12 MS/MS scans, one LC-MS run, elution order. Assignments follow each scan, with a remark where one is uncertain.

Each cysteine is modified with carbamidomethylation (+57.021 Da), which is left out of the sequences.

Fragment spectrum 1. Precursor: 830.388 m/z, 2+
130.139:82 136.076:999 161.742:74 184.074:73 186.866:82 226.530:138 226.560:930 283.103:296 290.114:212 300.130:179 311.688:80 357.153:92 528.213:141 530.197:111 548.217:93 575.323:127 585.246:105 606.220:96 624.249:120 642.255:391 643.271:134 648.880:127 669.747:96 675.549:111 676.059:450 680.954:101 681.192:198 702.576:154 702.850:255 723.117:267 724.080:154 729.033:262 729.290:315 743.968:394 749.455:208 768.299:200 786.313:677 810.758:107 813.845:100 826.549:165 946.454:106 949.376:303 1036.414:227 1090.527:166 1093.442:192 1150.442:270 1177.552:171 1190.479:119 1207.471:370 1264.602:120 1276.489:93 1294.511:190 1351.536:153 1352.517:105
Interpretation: (pyro)-QGNLSSSGNQEGSQKR, probability 0.90
Mods: cyclisation to pyroglutamate on the N-terminus
Marked peaks: 283.103 b(3)+, 575.323 y(5)+, 946.454 y(8)+, 1090.527 y(10)+, 1177.552 y(11)+, 1264.602 y(12)+

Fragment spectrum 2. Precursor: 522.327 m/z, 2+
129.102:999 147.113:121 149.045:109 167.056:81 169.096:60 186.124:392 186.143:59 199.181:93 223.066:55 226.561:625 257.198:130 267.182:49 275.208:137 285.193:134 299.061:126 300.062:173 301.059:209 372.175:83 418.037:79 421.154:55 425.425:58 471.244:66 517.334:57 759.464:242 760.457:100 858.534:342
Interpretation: GKVLEEIKK, probability 0.99
Mods: none
Marked peaks: 129.102 y(1)-H2O+, 147.113 y(1)+, 169.096 b(2)-NH3+, 186.124 b(2)+, 257.198 a(3)+, 267.182 b(3)-H2O+, 275.208 y(2)+, 285.193 b(3)+, 372.175 internal LEE, 471.244 internal VLEE, 517.334 y(4)+, 759.464 y(6)+, 858.534 y(7)+

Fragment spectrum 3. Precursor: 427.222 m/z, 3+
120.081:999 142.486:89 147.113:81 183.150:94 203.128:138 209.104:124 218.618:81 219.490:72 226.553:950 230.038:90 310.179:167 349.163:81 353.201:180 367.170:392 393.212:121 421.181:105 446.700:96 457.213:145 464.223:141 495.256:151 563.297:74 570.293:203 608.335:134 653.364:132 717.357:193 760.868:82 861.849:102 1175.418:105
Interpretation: AHTGPVFLM(ox)YK, probability 0.99
Mods: oxidation on M9
Marked peaks: 120.081 imm F, 147.113 y(1)+, 209.104 b(2)+, 310.179 y(2)+, 349.163 b(4)-H2O+, 367.170 b(4)+, 393.212 y(3)-CH4SO+, 457.213 y(3)+, 464.223 b(5)+, 563.297 b(6)+, 570.293 y(4)+, 653.364 y(5)-CH4SO+, 717.357 y(5)+

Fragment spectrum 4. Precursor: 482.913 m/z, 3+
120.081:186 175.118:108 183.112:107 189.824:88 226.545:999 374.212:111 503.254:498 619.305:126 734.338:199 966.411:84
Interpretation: KEVDFDPIEAQR, probability 0.90
Mods: none
Marked peaks: 120.081 imm F, 175.118 y(1)+, 374.212 y(3)+, 503.254 y(4)+, 619.305 b(5)+, 734.338 b(6)+

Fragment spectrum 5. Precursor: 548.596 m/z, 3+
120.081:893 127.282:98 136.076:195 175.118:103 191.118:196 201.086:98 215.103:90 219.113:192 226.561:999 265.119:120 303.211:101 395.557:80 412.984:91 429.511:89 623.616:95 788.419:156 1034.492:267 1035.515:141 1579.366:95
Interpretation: FAEYVDMNELEKR, probability 0.90
Mods: none
Marked peaks: 120.081 imm F, 136.076 imm Y, 175.118 y(1)+, 191.118 a(2)+, 201.086 internal AE, 215.103 internal VD, 219.113 b(2)+, 303.211 y(2)+, 788.419 y(6)+, 1034.492 y(8)+

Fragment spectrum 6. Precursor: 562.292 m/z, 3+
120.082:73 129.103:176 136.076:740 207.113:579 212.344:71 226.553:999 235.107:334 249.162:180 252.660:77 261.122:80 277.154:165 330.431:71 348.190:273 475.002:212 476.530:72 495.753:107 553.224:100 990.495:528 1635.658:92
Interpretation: AYLYAIPYEYYKK, probability 0.90
Mods: none
Marked peaks: 129.103 y(1)-H2O+, 136.076 imm Y, 207.113 a(2)+, 235.107 b(2)+, 249.162 internal YL-CO, 261.122 internal PY, 277.154 internal YL, 348.190 b(3)+, 495.753 y(7)++, 990.495 y(7)+

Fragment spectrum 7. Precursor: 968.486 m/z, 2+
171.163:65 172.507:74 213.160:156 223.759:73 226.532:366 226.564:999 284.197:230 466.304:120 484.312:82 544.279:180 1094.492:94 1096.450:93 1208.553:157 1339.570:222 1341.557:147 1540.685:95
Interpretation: IVALSIMNSSTSGMPSQGR, probability 0.90
Mods: none
Marked peaks: 213.160 b(2)+, 284.197 b(3)+, 466.304 b(5)-H2O+, 484.312 b(5)+, 544.279 y(5)+, 1094.492 y(11)+, 1339.570 y(13)+

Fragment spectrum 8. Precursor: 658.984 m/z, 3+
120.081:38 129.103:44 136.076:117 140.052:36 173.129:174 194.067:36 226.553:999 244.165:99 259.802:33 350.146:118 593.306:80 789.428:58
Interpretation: TVPWNFDYYPVPHDPK, probability 0.60
Marked peaks: 120.081 imm F, 129.103 y(1)-H2O+, 136.076 imm Y, 173.129 a(2)+, 244.165 y(2)+, 350.146 internal PHD, 593.306 y(5)+, 789.428 y(7)+

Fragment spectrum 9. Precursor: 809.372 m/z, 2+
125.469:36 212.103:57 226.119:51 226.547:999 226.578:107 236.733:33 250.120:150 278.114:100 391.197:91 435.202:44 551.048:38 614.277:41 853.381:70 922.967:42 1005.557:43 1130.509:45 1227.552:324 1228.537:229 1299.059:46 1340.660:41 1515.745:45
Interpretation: NYLPNYGVFDEMR, probability 0.90
Mods: none
Marked peaks: 250.120 a(2)+, 278.114 b(2)+, 391.197 b(3)+, 435.202 y(3)+, 614.277 y(10)++, 853.381 y(7)+, 1227.552 y(10)+

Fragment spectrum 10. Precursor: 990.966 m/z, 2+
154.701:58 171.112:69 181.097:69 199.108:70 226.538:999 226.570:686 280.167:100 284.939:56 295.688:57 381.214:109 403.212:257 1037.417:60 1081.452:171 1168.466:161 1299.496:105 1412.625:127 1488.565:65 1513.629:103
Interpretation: AVPTVTLMSPGMDYDPMR, probability 0.90
Mods: none
Marked peaks: 171.112 b(2)+, 403.212 y(3)+, 1081.452 y(9)+, 1168.466 y(10)+, 1299.496 y(11)+, 1412.625 y(12)+, 1513.629 y(13)+

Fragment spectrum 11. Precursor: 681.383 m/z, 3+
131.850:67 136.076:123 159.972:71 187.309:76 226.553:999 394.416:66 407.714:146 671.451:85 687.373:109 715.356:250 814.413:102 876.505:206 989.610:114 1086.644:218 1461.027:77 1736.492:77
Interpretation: HGIPFYVAAPLSTIDLSIK, probability 0.60
Marked peaks: 136.076 imm Y, 407.714 b(7)++, 715.356 b(6)+, 814.413 b(7)+, 876.505 y(8)+, 1086.644 y(10)+

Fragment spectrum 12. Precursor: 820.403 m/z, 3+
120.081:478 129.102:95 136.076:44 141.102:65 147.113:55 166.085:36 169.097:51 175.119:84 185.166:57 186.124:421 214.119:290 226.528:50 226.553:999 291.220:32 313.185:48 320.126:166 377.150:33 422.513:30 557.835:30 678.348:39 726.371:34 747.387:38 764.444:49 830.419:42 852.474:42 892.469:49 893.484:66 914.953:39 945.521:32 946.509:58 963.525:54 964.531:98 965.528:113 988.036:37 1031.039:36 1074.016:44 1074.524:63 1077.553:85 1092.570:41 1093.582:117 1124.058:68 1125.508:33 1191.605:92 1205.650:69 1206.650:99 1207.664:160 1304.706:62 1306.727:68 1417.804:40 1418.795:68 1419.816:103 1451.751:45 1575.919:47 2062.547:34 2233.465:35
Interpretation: NVVSTMFNDFINGKVDMESAIK, probability 0.90
Mods: none
Marked peaks: 120.081 imm F, 129.102 y(1)-H2O+, 147.113 y(1)+, 186.124 a(2)+, 214.119 b(2)+, 313.185 b(3)+, 320.126 internal STM, 678.348 y(6)+, 726.371 y(13)++, 1074.016 y(19)++, 1074.524 y(19)++ iso1, 1077.553 y(10)+, 1191.605 y(11)+, 1304.706 y(12)+, 1451.751 y(13)+

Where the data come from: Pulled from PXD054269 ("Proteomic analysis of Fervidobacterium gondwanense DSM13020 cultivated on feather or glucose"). The sample comes from Fervidobacterium gondwanense DSM 13020. Recorded for this sample: strain: DSM 13020; genome: CP126501. Enzymatic digestion was performed using trypsin. The instrument was Orbitrap Exploris 480.